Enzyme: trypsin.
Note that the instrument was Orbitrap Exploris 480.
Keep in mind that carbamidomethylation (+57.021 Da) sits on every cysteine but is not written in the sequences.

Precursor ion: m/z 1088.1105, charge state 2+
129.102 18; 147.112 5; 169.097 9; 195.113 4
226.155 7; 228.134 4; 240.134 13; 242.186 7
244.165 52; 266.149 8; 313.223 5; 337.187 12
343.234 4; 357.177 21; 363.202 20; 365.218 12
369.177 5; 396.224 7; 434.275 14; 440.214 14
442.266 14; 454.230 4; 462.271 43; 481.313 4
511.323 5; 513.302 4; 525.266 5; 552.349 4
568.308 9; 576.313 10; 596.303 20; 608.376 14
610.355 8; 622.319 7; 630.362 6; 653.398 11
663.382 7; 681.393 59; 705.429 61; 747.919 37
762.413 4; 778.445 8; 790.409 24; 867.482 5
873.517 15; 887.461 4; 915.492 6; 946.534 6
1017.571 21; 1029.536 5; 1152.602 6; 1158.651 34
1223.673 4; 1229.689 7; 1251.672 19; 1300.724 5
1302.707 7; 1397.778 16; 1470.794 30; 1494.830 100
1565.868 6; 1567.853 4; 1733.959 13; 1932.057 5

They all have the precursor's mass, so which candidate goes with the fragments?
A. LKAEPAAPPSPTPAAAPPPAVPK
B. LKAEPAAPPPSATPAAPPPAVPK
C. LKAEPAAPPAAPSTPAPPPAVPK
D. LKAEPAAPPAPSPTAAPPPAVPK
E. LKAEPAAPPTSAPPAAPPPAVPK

LKAEPAAPPAAPSTPAPPPAVPK, option C. Number of matched b and y ions: 22 for A, 22 for B, 28 for C, 24 for D and 22 for E.

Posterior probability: 0.99
Matched peaks:
- y1, 147.11
- y2, 244.17
- y3, 343.23
- y5, 511.32
- y6, 608.38
- y7, 705.43
- y9, 873.52
- y12, 1158.65
- y13, 1229.69
- y14, 1300.72
- y15, 1397.78
- y16, 1494.83
- y16(2+), 747.92
- y17, 1565.87
- y19, 1733.96
- y19(2+), 867.48
- b2, 242.19
- b3, 313.22
- b4, 442.27
- b6, 610.36
- b7, 681.39
- b8, 778.45
- b10, 946.53
- b11, 1017.57
- b14, 1302.71
- b16, 1470.79
- b17, 1567.85
- b21, 1932.06
- y1-H2O, 129.10
- y2-H2O, 226.16
- b7-H2O, 663.38
- a7, 653.40
- internal PA, 169.10
- internal PP, 195.11
- internal PAA, 240.13
- internal APP, 266.15
- internal PAAP, 337.19
- internal APST, 357.18
- internal PAPP, 363.20
- internal PPAV, 365.22
- internal AEPA, 369.18
- internal PSTPA, 454.23
- internal PPPAV, 462.27
- internal PAAPST, 525.27